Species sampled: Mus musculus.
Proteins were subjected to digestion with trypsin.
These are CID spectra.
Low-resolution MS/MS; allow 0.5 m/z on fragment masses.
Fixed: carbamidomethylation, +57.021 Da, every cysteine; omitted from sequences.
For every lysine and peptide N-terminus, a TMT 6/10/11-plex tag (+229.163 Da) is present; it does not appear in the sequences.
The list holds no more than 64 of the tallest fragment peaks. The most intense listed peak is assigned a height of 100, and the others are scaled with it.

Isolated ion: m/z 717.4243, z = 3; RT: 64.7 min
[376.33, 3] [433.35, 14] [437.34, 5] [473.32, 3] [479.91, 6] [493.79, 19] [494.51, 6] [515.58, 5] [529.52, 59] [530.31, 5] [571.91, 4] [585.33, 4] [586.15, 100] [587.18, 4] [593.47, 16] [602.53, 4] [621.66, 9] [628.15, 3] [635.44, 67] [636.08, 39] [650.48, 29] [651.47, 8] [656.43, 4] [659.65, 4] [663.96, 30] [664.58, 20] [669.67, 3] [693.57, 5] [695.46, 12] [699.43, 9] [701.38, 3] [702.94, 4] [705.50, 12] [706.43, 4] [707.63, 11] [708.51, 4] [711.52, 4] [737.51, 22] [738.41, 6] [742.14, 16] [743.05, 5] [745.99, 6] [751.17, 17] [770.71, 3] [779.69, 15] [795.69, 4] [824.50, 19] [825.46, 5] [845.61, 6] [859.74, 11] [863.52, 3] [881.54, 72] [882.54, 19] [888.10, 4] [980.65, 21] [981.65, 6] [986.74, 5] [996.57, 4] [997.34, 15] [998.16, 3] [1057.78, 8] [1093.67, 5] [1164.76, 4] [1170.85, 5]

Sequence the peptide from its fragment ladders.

Precursor (3+) at m/z 717.4243: neutral mass 2149.251 Da.

y ladder (C-terminus first), start = water + proton (19.018):
y1 376.33: +357.31 = K(+229.16)
y2 433.35: +57.02 = G
y3 593.47: +160.12 = C(+57.02)
y4 650.48: +57.01 = G
y5 737.51: +87.03 = S
y6 824.50: +86.99 = S
y7 881.54: +57.04 = G
y8 980.65: +99.11 = V
y9 1093.67: +113.02 = L/I
y10 1164.76: +71.09 = A
Subtracting the last y ion from MH+: 985.50 = an unassigned stretch

b series, N-terminal residue first, counted from a proton (1.007):
b ion 986.74: +985.73 = an unassigned stretch
b ion 1057.78: +71.04 = A
b ion 1170.85: +113.07 = L/I

That gives [985.73 Da]ALVGSSGCGK; these steps do not settle the rest. L = Leu or Ile.

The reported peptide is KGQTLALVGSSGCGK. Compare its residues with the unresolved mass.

985.73: (+229.16)-K(+229.16)GQTL, 985.633 by calculation
Its calculated mass is 2149.250 Da, and the precursor gives 2149.251.

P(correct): 0.99
Explained peaks:
586.15 b7++
881.54 y7
635.44 b8++
529.52 b6++
663.96 b9++
650.48 y4
737.51 y5
980.65 y8
493.79 b5++
824.50 y6
882.54 y7 isotope
751.17 b11++
593.47 y3
742.14 b11-H2O++
779.69 b12++
433.35 y2
707.63 b10++
859.74 b13++
1057.78 b6
651.47 y4 isotope
738.41 y5 isotope
981.65 y8 isotope
825.46 y6 isotope
1093.67 y9
437.34 b4++
986.74 b5
1170.85 b7
1164.76 y10
888.10 b14++
376.33 y1
863.52 y7-H2O